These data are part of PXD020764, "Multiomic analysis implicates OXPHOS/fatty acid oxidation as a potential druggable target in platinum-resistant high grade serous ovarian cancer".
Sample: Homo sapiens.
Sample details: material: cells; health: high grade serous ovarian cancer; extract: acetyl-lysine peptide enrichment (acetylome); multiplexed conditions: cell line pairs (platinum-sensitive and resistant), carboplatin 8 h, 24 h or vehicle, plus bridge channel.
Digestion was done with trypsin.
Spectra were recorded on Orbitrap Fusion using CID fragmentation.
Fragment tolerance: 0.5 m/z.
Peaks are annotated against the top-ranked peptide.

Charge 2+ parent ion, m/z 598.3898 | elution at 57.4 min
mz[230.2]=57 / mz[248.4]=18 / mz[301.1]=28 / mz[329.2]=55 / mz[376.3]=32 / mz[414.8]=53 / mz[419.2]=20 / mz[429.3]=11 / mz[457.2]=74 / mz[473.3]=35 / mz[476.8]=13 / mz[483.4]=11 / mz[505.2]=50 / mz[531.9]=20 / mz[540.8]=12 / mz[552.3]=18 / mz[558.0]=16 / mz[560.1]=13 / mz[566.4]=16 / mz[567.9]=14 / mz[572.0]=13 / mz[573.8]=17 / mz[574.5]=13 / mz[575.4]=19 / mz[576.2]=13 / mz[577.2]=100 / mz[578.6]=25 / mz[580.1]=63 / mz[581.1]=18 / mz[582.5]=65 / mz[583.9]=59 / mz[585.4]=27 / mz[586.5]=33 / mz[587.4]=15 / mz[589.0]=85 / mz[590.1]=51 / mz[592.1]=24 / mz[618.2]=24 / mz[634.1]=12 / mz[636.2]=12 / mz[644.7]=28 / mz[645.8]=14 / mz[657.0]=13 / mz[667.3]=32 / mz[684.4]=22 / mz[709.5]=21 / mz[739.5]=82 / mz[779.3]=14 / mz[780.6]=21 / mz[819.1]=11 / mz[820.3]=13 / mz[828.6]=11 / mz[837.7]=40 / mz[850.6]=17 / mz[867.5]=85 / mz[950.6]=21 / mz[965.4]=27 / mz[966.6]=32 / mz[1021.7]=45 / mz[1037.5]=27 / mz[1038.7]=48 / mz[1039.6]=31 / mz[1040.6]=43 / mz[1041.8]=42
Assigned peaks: 301.1 [a1]; 329.2 [b1]; 429.3 [a2]; 457.2 [b2]; 667.3 [b4]; 739.5 [y6]; 850.6 [y7-NH3]; 867.5 [y7]; 950.6 [b6]; 1021.7 [b7]
Best match: (tmt)-VQPIK(ac)LAR
Est. probability: 0.99
Monoisotopic mass: 1194.7651 Da
Precursor mass error: -0.1 ppm
Matched intensity: 23%
Protein's organism: Homo sapiens
Residues the ladder does not order: P3-I4, K5-L6